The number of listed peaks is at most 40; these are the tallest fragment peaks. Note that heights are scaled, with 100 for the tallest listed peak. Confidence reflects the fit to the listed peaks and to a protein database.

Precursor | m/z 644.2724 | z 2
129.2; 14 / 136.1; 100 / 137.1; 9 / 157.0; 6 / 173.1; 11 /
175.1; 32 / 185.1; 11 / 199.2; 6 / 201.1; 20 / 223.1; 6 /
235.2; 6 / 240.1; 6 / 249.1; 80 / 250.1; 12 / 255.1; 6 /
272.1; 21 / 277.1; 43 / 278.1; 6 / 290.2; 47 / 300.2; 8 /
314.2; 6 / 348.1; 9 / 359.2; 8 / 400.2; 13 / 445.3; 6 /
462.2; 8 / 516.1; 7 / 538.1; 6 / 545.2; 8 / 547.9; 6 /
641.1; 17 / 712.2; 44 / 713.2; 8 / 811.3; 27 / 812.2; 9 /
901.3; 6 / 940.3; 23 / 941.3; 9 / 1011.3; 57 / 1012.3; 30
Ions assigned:
| m/z | ion |
|---|---|
| 157.0 | y1-18 |
| 175.1 | y1 |
| 249.1 | a2 |
| 255.1 | y2-17 |
| 272.1 | y2 |
| 277.1 | b2 |
| 348.1 | b3 |
| 538.1 | y4 |
| 811.3 | y6 |
| 812.2 | y6 iso1 |
| 940.3 | y7 |
| 941.3 | y7 iso1 |
| 1011.3 | y8 |
| 1012.3 | y8 iso1 |
Leading candidate: EFAESWS(+79.97)VPR
Conf.: 0.55
Other candidates: EFAES(+79.97)WSVPR (prob. 0.40)
Protein: Neugrin (Ngrn, Q99KS2)
Position in protein: 97-106
Taxon: Mus musculus
Neutral mass: 1286.530 Da

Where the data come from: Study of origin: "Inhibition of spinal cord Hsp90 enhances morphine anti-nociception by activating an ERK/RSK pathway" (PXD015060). Sample species: Mus musculus. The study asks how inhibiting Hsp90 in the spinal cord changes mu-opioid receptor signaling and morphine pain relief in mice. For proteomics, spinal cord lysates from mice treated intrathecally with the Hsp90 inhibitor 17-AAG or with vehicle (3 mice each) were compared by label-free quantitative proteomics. The sample: material: spinal cord lysate; extract: SDS-PAGE gel slice, in-gel trypsin digest. Note that the instrument was Orbitrap Fusion Lumos. The fragment scans are low resolution (about ±0.5 m/z).